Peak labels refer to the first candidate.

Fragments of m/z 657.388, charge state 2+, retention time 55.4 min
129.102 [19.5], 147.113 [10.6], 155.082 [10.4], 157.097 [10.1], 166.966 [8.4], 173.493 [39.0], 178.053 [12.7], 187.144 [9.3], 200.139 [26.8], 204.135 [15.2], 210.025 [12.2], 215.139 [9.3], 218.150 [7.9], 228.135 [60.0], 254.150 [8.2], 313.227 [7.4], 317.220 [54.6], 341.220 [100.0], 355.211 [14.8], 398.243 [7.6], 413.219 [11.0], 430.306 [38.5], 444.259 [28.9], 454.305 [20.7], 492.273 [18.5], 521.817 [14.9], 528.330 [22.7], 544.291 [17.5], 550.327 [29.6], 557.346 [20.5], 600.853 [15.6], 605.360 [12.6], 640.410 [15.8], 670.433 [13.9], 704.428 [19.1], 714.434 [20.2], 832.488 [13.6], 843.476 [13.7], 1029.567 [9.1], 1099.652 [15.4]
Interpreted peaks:
y(1) +K 147.113
y(2) +A 218.150
y(3) +H 355.211
y(4) +H 492.273
y(5) +I 605.360
y(6) +V 704.428
y(7) +Q 832.488
y(9) 2+ +PI 521.817
y(10) +G 1099.652
y(10) 2+ 550.327
y(11) 2+ +T 600.853
b(2) +LT 215.139
y(1)-H2O 129.102
y(2)-H2O 200.139
b(3)-H2O 254.150
a(2) 187.144
int IQV 341.220
int IQVI 454.305
Putative IDs:
1. LTGPIQVIHHAK (confidence 99%)
Explained intensity: 45%
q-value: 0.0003
Organism: Mus musculus
Observed mass: 1312.761 Da

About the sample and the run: Sample organism: Mus musculus. Proteins were cut into peptides with trypsin. The mass spectrometer used was Orbitrap Fusion Lumos, with HCD as the fragmentation method.